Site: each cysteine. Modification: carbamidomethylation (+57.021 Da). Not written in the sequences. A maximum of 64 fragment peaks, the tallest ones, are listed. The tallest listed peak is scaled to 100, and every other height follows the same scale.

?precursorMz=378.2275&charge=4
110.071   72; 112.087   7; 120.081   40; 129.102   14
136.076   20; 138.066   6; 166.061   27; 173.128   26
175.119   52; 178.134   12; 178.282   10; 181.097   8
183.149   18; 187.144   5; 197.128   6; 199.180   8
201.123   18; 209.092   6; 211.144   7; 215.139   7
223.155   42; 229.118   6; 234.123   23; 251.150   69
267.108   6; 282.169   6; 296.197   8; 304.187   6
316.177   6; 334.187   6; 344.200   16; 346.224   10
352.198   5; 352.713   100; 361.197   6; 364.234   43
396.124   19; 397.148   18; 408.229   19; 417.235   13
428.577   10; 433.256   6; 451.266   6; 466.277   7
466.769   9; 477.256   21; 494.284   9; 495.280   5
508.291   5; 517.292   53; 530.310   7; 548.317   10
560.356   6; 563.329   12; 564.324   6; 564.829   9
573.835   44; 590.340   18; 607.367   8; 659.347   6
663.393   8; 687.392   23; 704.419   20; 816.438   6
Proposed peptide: LIHITVEPLYRR (confident, 99%)
Elemental formula: C70H116N20O17; Calculated mass: 1508.8827 Da; Share of listed intensity explained: 76%; Bond coverage: 11 of 11; Organism: Mus musculus; Observed mass: 1508.881 Da; Order taken from the database: none
Peaks accounted for: y5++ at 352.713, Imm-H at 110.071, internal IH at 251.150, y8++ at 517.292, y1 at 175.119, y9++ at 573.835, b3 at 364.234, internal IH-CO at 223.155, internal TV-CO at 173.128, y5-NH3 at 687.392, y3-NH3 at 477.256, y5 at 704.419, Imm-Y at 136.076, y6-H2O++ at 408.229, b10++ at 590.340, internal TV at 201.123, internal PL-CO at 183.149, y5-NH3++ at 344.200, y6++ at 417.235, y10+++ at 428.577, b3-H2O at 346.224, y9-H2O++ at 564.829, y7++ at 466.769, y3 at 494.284, a2 at 199.180, y4 at 607.367, y11+++ at 466.277, internal PLYR at 530.310, internal IT at 215.139, internal PL at 211.144, Imm-R-NH3 at 112.087, y6-NH3 at 816.438, b5-H2O at 560.356, internal HITV at 451.266, y4++ at 304.187, internal IT-H2O at 197.128, internal VE at 229.118, internal LYR at 433.256, internal HIT-H2O at 334.187, y8-H2O++ at 508.291, internal HIT at 352.198, internal IT-CO at 187.144

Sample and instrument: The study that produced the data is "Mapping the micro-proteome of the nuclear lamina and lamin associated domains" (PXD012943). The sample material stems from Mus musculus. Proteolysis was carried out with trypsin. Fragmentation: HCD; instrument: LTQ Orbitrap.